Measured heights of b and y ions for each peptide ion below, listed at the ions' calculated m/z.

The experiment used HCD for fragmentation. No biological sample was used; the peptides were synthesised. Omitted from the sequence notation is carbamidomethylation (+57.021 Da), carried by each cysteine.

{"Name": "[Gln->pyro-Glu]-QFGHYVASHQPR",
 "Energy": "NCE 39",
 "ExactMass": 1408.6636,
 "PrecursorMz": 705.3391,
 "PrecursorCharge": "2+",
 "x": [175.12, 259.11, 272.17, 400.23, 453.19, 537.29, 547.78, 576.29, 616.25, 624.32, 695.36, 715.32, 786.36, 794.43, 873.39, 957.49],
 "h": [11, 4, 37, 10, 100, 12, 3, 2, 28, 22, 53, 10, 4, 50, 2, 42],
 "ann": ["y1", "b2", "y2", "y3", "b4", "y4", "y9++", "y10++", "b5", "y5", "y6", "b6", "b7", "y7", "b8", "y8"]}

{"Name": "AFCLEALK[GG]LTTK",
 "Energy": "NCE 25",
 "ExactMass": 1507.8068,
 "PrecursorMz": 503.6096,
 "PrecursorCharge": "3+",
 "x": [147.11, 219.11, 248.16, 349.21, 352.72, 379.14, 409.26, 444.78, 462.29, 492.23, 509.30, 524.27, 565.84, 621.27, 645.86, 692.31, 704.43, 719.39, 805.39, 817.51, 888.55, 1017.59, 1130.68],
 "h": [6, 22, 9, 15, 7, 12, 9, 9, 23, 3, 5, 2, 15, 6, 100, 11, 28, 17, 3, 10, 13, 16, 2],
 "ann": ["y1", "b2", "y2", "y3", "y5++", "b3", "y6++", "y7++", "y4", "b4", "y8++", "b8++", "y9++", "b5", "y10++", "b6", "y5", "y11++", "b7", "y6", "y7", "y8", "y9"]}

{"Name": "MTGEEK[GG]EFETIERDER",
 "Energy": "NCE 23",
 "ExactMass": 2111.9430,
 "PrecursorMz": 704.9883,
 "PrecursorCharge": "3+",
 "x": [233.10, 304.16, 662.31, 705.32, 783.38, 847.89, 905.40, 912.42, 940.93, 991.46],
 "h": [2, 4, 1, 100, 2, 2, 5, 1, 11, 5],
 "ann": ["b2", "y2", "y10++", "b11++", "y11++", "b13++", "b14++", "y13++", "y14++", "y15++"]}

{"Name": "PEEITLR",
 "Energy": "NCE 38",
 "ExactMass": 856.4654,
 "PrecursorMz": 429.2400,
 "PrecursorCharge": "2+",
 "x": [175.12, 227.10, 288.20, 356.15, 389.25, 502.33, 631.38, 760.42],
 "h": [52, 36, 9, 12, 20, 40, 72, 100],
 "ann": ["y1", "b2", "y2", "b3", "y3", "y4", "y5", "y6"]}

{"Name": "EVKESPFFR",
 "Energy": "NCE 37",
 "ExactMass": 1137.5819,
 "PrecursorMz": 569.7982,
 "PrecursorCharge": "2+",
 "x": [175.12, 229.12, 283.66, 322.19, 357.21, 455.74, 469.26, 486.26, 566.31, 653.34, 782.38, 910.48],
 "h": [44, 3, 3, 7, 2, 12, 8, 4, 56, 97, 100, 47],
 "ann": ["y1", "b2", "y4++", "y2", "b3", "y7++", "y3", "b4", "y4", "y5", "y6", "y7"]}

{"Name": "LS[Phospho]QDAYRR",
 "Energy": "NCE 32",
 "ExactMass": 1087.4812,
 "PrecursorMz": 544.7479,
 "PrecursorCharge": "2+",
 "x": [175.12, 283.16, 331.22, 340.68, 404.71, 488.21, 494.28, 565.32, 680.35, 808.41],
 "h": [62, 100, 4, 14, 36, 3, 7, 34, 12, 3],
 "ann": ["y1", "y4++", "y2", "y5++", "y6++", "y7++", "y3", "y4", "y5", "y6"]}

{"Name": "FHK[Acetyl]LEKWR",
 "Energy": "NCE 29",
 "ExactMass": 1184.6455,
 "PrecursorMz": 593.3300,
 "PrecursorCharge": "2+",
 "x": [175.12, 285.13, 361.20, 451.27, 455.24, 489.29, 519.80, 568.32, 618.34, 697.37, 731.42, 901.53],
 "h": [10, 65, 7, 13, 31, 14, 96, 4, 21, 7, 42, 100],
 "ann": ["y1", "b2", "y2", "y6++", "b3", "y3", "y7++", "b4", "y4", "b5", "y5", "y6"]}

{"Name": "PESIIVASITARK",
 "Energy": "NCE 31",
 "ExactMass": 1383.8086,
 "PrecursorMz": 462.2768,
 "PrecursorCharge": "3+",
 "x": [147.11, 227.10, 238.15, 294.70, 303.21, 314.13, 338.21, 373.73, 374.25, 423.26, 427.22, 475.30, 479.81, 536.35, 540.30, 579.86, 588.38, 639.37, 644.39, 675.41, 710.41, 746.45, 797.44, 845.52, 958.60],
 "h": [4, 22, 7, 10, 2, 20, 16, 16, 17, 6, 49, 100, 7, 2, 63, 11, 32, 24, 7, 67, 6, 58, 3, 16, 5],
 "ann": ["y1", "b2", "y4++", "y5++", "y2", "b3", "y6++", "y7++", "y3", "y8++", "b4", "y4", "y9++", "y10++", "b5", "y11++", "y5", "b6", "y12++", "y6", "b7", "y7", "b8", "y8", "y9"]}

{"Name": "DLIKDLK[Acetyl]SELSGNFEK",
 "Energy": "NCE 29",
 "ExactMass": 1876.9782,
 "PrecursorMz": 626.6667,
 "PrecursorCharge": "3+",
 "x": [147.11, 229.12, 276.16, 342.20, 397.71, 434.76, 478.28, 585.32, 590.80, 594.29, 681.32, 698.41, 768.90, 794.40, 825.44, 868.51, 923.45, 955.55, 1010.48, 1084.59],
 "h": [4, 28, 3, 5, 3, 10, 4, 5, 3, 33, 100, 22, 15, 49, 27, 23, 16, 9, 41, 19],
 "ann": ["y1", "b2", "y2", "b3", "y7++", "b7++", "b8++", "b5", "y10++", "y5", "y6", "b6", "y13++", "y7", "y14++", "b7", "y8", "b8", "y9", "b9"]}

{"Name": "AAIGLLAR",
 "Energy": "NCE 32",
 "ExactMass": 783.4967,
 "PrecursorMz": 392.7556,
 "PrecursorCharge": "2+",
 "x": [143.08, 175.12, 246.16, 256.17, 313.19, 321.72, 359.24, 472.32, 529.35, 642.43, 713.47],
 "h": [12, 10, 5, 1, 2, 1, 12, 12, 100, 30, 4],
 "ann": ["b2", "y1", "y2", "b3", "b4", "y6++", "y3", "y4", "y5", "y6", "y7"]}

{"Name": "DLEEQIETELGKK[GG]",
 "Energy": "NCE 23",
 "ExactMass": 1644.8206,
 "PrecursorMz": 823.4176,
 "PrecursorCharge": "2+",
 "x": [229.12, 261.16, 358.16, 389.25, 446.27, 487.20, 559.36, 580.32, 615.26, 644.84, 688.40, 709.36, 728.35, 765.90, 789.45, 857.39, 918.49, 958.44, 1031.57, 1087.48, 1159.63, 1200.56, 1257.58, 1288.67, 1385.68, 1417.72],
 "h": [19, 50, 30, 12, 69, 25, 39, 7, 42, 21, 22, 44, 53, 16, 56, 26, 100, 15, 58, 22, 32, 25, 9, 23, 7, 6],
 "ann": ["b2", "y1", "b3", "y2", "y3", "b4", "y4", "y9++", "b5", "y10++", "y5", "y11++", "b6", "y12++", "y6", "b7", "y7", "b8", "y8", "b9", "y9", "b10", "b11", "y10", "b12", "y11"]}